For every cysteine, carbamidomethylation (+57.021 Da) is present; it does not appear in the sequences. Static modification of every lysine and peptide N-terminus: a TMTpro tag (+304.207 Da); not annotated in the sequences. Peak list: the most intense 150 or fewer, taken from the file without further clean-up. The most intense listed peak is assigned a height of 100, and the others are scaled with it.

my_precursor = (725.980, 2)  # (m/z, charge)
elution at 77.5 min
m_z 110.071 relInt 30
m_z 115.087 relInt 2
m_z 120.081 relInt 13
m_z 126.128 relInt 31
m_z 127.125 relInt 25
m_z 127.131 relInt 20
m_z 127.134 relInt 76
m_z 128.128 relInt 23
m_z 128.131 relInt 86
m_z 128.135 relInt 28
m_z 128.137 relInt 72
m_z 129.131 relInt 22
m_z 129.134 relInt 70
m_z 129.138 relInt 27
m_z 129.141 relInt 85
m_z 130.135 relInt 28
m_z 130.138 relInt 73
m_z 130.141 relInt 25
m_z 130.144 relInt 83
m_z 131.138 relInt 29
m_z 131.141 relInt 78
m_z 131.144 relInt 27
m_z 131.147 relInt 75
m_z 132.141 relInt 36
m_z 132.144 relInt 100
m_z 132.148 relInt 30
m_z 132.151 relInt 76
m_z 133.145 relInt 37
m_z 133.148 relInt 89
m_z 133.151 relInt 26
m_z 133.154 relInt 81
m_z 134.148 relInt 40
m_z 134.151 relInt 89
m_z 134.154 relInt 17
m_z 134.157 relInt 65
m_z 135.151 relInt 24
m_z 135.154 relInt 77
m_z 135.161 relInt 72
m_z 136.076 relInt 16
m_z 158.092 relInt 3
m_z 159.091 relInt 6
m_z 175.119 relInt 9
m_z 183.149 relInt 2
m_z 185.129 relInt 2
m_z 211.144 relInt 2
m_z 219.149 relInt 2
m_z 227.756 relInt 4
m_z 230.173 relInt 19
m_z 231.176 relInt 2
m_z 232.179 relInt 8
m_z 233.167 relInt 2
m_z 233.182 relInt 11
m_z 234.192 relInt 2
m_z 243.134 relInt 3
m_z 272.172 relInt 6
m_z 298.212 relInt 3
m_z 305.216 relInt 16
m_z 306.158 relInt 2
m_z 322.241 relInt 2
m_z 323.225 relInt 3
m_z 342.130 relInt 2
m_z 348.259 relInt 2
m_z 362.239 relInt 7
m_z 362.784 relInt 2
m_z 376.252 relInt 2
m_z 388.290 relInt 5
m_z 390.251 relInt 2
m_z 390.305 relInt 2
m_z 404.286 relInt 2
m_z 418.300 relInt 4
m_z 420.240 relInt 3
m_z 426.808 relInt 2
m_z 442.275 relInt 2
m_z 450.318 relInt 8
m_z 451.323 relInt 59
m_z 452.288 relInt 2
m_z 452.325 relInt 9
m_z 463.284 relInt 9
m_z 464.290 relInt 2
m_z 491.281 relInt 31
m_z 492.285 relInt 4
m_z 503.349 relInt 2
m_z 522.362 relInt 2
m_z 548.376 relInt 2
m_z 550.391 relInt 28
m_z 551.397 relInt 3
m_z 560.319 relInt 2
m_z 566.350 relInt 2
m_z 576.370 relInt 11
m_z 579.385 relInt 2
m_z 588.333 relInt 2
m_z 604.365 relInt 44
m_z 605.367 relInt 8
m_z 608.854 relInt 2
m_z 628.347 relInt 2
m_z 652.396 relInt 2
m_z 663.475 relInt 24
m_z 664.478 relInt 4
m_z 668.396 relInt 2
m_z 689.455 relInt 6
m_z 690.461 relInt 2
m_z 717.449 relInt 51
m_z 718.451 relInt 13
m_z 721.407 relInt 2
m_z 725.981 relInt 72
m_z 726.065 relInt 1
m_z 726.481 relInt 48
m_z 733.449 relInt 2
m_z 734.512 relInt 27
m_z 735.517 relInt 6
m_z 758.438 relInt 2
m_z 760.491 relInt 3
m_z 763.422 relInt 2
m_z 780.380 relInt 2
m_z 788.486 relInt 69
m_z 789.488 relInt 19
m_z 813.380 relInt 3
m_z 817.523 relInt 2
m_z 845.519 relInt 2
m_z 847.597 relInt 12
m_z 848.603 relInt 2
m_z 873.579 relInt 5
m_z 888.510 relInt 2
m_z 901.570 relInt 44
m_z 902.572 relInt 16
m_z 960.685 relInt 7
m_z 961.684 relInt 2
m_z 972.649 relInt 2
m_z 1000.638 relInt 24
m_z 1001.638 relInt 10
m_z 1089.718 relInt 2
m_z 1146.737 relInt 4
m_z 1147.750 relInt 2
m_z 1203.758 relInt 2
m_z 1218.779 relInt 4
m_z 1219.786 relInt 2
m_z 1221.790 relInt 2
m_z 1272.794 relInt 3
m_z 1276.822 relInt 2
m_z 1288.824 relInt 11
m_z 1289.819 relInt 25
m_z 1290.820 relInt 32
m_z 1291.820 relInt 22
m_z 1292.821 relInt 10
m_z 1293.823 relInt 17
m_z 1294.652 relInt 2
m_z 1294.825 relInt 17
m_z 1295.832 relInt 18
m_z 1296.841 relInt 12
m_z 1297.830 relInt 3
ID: GELLALVK (prob. 99%)
Modifications: only the fixed ones | Chemical formula: C55[13C]14H121N11[15N]4O17 | Bonds covered: 7 of 7 | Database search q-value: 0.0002 | Taxon: Homo sapiens | Measured neutral mass: 1449.945 Da | Residues whose order the peaks leave open: none
Ions assigned:
- y1+, 451.323
- y2+, 550.391
- y3+, 663.475
- y4+, 734.512
- y5+, 847.597
- y6+, 960.685
- y7+, 1089.718
- b1+, 362.239
- b2+, 491.281
- b3+, 604.365
- b4+, 717.449
- b5+, 788.486
- b6+, 901.570
- b7+, 1000.638
- a2+, 463.284
- a3+, 576.370
- a4+, 689.455
- a5+, 760.491
- a6+, 873.579
- a7+, 972.649
- p++, 725.981
- internal LA, 185.129
- internal EL, 243.134
- internal LLA, 298.212
- cleaved tag, 305.216
- tag reporter, 126.128
- tag reporter, 127.125
- tag reporter, 127.131
- tag reporter, 127.134
- tag reporter, 128.128
- tag reporter, 128.131
- tag reporter, 128.135
- tag reporter, 128.137
- tag reporter, 129.131
- tag reporter, 129.134
- tag reporter, 129.138
- tag reporter, 129.141
- tag reporter, 130.135
- tag reporter, 130.138
- tag reporter, 130.141
- tag reporter, 130.144
- tag reporter, 131.138
- tag reporter, 131.141
- tag reporter, 131.144
- tag reporter, 131.147
- tag reporter, 132.141
- tag reporter, 132.144
- tag reporter, 132.148
- tag reporter, 132.151
- tag reporter, 133.145
- tag reporter, 133.148
- tag reporter, 133.151
- tag reporter, 133.154
- tag reporter, 134.148
- tag reporter, 134.151
- tag reporter, 134.154
- tag reporter, 134.157
- tag reporter, 135.151
- tag reporter, 135.154
- tag reporter, 135.161
- y1+ isotope, 452.325
- a2+ isotope, 464.290
- b2+ isotope, 492.285
- y2+ isotope, 551.397
- b3+ isotope, 605.367
- y3+ isotope, 664.478
- a4+ isotope, 690.461
- b4+ isotope, 718.451
- p++ isotope, 726.481
- y4+ isotope, 735.517
- b5+ isotope, 789.488
- y5+ isotope, 848.603
- b6+ isotope, 902.572
- y6+ isotope, 961.684
- b7+ isotope, 1001.638

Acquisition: Sample origin: Homo sapiens. Recorded for this sample: material: cells. Proteins were cut into peptides with trypsin. Ions fragmented via HCD.